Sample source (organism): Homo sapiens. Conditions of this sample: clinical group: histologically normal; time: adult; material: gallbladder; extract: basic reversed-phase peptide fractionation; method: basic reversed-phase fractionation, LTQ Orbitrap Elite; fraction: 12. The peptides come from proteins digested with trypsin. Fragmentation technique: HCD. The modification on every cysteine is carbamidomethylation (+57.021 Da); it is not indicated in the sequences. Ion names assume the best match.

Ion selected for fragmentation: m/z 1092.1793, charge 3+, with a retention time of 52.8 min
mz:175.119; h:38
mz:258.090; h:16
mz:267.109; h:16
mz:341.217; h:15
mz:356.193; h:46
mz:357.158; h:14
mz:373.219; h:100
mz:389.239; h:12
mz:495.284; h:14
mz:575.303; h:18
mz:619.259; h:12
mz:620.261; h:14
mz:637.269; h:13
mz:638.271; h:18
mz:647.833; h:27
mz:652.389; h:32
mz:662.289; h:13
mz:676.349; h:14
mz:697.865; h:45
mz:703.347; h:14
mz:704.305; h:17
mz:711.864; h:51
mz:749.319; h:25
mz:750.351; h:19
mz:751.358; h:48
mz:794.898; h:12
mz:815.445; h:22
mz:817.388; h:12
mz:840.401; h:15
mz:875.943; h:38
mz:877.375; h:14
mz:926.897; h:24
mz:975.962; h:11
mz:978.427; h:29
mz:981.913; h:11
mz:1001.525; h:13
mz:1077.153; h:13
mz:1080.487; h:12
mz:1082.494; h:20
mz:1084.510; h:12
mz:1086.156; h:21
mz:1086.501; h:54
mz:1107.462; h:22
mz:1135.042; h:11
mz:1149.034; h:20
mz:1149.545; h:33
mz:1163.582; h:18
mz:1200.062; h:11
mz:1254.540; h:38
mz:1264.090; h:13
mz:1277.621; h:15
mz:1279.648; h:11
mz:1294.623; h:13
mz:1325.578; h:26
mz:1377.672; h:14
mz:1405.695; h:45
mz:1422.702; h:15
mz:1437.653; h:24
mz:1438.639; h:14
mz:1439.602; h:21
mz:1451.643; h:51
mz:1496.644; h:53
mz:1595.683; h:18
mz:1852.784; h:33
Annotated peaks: 373.219 is y3, 1086.501 is p-NH3³⁺, 1496.644 is y13, 711.864 is b13²⁺, 1451.643 is b26²⁺, 356.193 is y3-NH3, 1405.695 is b13-NH3, 175.119 is y1, 1254.540 is y10, 1852.784 is y16, 1149.545 is b21²⁺ M+1, 652.389 is b6-NH3, 978.427 is y8, 647.833 is b12²⁺, 1325.578 is y11, 749.319 is y6, 926.897 is y16²⁺, 815.445 is b7-NH3, 1107.462 is y9, 1086.156 is p-H2O³⁺, 1439.602 is y12, 1149.034 is b21²⁺, 1163.582 is b10-NH3, 1595.683 is y14, 258.090 is internal-PC, 840.401 is b15²⁺, 1277.621 is b12-NH3, 1422.702 is b13, 357.158 is internal-PCV, 703.347 is b13-NH3²⁺, 877.375 is y7, 662.289 is y5, 619.259 is y10-NH3²⁺, 1084.510 is b20²⁺, 981.913 is y17-H2O²⁺
Top hit: RRSVAVYGQYGGQPCVGNAFETQSCEPTR
Assignment confidence: 99%
Source protein: Complement component C7 (C7, P10643) | Position in protein: 49-77 | Precursor neutral mass: 3273.516 Da